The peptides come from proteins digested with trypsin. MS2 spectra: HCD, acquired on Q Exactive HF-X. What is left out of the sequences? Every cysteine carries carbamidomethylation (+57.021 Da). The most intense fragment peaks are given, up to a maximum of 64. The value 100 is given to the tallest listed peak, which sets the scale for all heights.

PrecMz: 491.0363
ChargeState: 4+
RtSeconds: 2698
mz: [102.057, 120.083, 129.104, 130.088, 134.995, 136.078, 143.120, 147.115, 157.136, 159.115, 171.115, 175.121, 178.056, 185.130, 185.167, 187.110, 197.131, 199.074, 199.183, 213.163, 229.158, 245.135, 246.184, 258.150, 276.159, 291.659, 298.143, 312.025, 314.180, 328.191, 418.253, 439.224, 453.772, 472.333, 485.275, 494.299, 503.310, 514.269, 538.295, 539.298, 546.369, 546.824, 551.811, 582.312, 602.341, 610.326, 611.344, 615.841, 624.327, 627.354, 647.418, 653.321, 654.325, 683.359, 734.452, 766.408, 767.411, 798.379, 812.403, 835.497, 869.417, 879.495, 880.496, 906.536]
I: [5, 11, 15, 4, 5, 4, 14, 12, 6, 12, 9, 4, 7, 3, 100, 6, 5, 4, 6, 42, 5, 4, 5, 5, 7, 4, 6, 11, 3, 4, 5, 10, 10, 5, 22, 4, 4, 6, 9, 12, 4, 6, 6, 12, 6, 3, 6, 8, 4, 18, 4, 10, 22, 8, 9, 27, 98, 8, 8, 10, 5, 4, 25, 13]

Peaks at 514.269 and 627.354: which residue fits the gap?
The step is 113.085; leucine or isoleucine (L/I) has residue mass 113.084 and matches it.

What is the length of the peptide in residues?
Number of residues: 19.

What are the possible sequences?
- ANKAELIESVATSTGLTKK 99%

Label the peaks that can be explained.
627.354 [b6], 129.104 [y1-H2O], 906.536 [y9], 147.115 [y1], 835.497 [y8], 453.772 [y9++], 734.452 [y7], 514.269 [b5], 546.824 [y11++], 611.344 [y12++], 602.341 [y12-H2O++], 102.057 [immonium E], 418.253 [y8++], 546.369 [y5], 130.088 [y1-NH3], 647.418 [y6], 494.299 [y10-H2O++], 503.310 [y10++], 610.326 [b6-NH3], 314.180 [b6++]
Likely also present: VLLDVYEK (2+), giving 213.163 [b2], 276.159 [y2], 439.224 [y3], 538.295 [y4], 653.321 [y5], 766.408 [y6], 879.495 [y7]